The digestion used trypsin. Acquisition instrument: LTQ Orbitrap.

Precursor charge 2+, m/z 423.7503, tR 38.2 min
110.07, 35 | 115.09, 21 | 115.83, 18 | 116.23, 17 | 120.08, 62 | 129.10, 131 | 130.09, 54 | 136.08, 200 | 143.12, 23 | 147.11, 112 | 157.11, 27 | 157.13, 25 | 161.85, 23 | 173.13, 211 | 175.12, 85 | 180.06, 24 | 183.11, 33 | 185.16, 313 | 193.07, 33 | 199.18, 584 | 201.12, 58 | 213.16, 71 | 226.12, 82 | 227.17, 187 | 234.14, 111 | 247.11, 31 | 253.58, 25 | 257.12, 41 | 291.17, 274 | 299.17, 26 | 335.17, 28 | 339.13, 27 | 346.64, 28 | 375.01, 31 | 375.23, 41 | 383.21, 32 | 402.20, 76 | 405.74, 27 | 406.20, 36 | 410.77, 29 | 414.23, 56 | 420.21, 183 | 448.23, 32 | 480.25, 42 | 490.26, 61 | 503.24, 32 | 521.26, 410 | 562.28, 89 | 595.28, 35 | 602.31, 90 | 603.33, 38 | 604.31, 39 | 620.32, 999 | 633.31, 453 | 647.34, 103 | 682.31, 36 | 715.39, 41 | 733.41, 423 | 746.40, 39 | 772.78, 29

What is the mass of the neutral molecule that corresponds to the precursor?
Applying (m/z − 1.00728) × 2 yields 845.486 Da.

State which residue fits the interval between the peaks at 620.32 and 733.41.
A gap of 113.09 fits leucine or isoleucine (L/I), residue mass 113.08.

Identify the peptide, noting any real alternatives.
ILVTEGSK (very high)

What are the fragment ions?
147.11 → y1
234.14 → y2
291.17 → y3
420.21 → y4
521.26 → y5
620.32 → y6
733.41 → y7
227.17 → b2
129.10 → y1-H2O
130.09 → y1-NH3
402.20 → y4-H2O
503.24 → y5-H2O
602.31 → y6-H2O
199.18 → a2
173.13 → internal VT-CO
183.11 → internal VT-H2O
185.16 → internal LV-CO
201.12 → internal VT
213.16 → internal LV

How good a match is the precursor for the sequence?
Theory gives m/z 423.7502; the error is then +0.3 ppm.

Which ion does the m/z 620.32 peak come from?
The ion observed at m/z 620.32 is y6. It represents the last 6 residues (VTEGSK), charge 1+.